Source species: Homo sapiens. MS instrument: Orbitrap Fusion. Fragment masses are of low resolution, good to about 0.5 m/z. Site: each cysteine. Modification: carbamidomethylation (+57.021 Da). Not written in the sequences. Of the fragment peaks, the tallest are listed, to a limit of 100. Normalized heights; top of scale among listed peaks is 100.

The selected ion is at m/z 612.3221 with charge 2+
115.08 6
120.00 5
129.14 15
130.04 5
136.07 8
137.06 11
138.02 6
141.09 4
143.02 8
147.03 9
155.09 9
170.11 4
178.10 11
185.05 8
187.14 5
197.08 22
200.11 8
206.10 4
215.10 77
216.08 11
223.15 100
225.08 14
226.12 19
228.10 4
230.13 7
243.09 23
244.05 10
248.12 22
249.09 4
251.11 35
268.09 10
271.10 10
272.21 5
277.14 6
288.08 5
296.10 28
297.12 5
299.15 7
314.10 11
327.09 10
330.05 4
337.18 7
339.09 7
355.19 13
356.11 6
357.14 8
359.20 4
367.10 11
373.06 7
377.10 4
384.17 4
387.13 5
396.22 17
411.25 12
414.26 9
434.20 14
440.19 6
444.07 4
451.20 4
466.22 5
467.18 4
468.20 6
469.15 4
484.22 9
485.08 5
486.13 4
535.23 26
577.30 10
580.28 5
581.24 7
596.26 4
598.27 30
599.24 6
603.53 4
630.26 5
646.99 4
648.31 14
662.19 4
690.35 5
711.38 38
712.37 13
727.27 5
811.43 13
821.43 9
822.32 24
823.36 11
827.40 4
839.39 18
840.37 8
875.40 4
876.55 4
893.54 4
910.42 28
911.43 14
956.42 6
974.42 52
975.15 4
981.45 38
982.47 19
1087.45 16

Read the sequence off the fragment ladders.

For precursor m/z 612.3221 and charge 2+: neutral mass 1222.630 Da.

Series: y; read from: C-terminus; start: water plus a proton (19.018):
y 155.09: +136.07 = a gap (residues unknown)
y 226.12: +71.03 = A
y 355.19: +129.07 = E
y 484.22: +129.03 = E
y 598.27: +114.05 = N
y 711.38: +113.11 = L/I
y 839.39: +128.01 = K/Q
y 910.42: +71.03 = A
y 981.45: +71.03 = A
From the final y ion to the full peptide (MH+): 242.19 = possibly E + L/I, or K/Q + N

b series, read from the N-terminus, starting from a proton (1.007):
b2 243.09: +242.08 = possibly E + L/I, or K/Q + N
b3 314.10: +71.01 = A

Combined: <gap 242.08>AA(K/Q)LNEEA<gap 136.07>. These steps give only the mass of each gap. L stands for leucine or isoleucine, which have the same mass.

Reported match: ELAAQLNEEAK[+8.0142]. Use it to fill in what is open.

242.08 = EL (calculated 242.127)
136.07 = K[+8.0142] (calculated 136.109)
Total: 1222.628 Da calculated, 1222.630 Da from the precursor.

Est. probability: 0.99
Assigned peaks: 137.06 = y(1)-18, 155.09 = y(1), 215.10 = a(2), 225.08 = b(2)-18, 226.12 = y(2), 243.09 = b(2), 296.10 = b(3)-18, 314.10 = b(3), 337.18 = y(3)-18, 355.19 = y(3), 357.14 = a(4), 367.10 = b(4)-18, 466.22 = y(4)-18, 484.22 = y(4), 580.28 = y(5)-18, 581.24 = y(5)-17, 598.27 = y(5), 599.24 = y(5) M+1, 711.38 = y(6), 712.37 = y(6) M+1, 821.43 = y(7)-18, 839.39 = y(7), 840.37 = y(7) M+1, 910.42 = y(8), 911.43 = y(8) M+1, 981.45 = y(9), 982.47 = y(9) M+1